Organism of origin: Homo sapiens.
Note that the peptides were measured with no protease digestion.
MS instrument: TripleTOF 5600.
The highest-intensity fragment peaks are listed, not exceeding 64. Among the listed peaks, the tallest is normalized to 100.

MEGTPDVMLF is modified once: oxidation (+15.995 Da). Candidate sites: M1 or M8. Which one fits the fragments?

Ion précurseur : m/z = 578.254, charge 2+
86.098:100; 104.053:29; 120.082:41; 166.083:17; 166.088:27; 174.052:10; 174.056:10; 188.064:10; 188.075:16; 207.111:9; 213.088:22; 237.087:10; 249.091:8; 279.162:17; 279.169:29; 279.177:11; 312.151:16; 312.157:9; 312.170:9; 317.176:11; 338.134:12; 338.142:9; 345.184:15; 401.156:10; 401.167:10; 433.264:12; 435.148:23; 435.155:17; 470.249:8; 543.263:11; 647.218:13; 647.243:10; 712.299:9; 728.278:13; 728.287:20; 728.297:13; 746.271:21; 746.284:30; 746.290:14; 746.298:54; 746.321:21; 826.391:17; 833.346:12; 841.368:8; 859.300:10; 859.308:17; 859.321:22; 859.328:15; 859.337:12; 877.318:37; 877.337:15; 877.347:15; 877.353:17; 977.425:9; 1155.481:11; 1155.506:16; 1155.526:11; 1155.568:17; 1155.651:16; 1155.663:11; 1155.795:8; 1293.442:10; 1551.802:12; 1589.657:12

Supporting ion data: b(4) at 435.155, b(6) at 647.243 and b(7) at 746.298. Fit: M1, not M8. The residue carrying it is M1: M(ox)EGTPDVMLF.

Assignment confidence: almost certain, 98%
Fragment assignments:
* 86.098 = imm. L/I
* 104.053 = imm. M
* 120.082 = imm. F
* 166.088 = y(1)
* 213.088 = b(2)-CH4SO
* 249.091 = a(2)
* 279.169 = y(2)
* 312.157 = int. PDV
* 435.155 = b(4)
* 647.243 = b(6)
* 728.287 = b(7)-H2O
* 746.298 = b(7)
* 859.328 = b(8)-H2O
* 877.347 = b(8)
* 1155.506 = precursor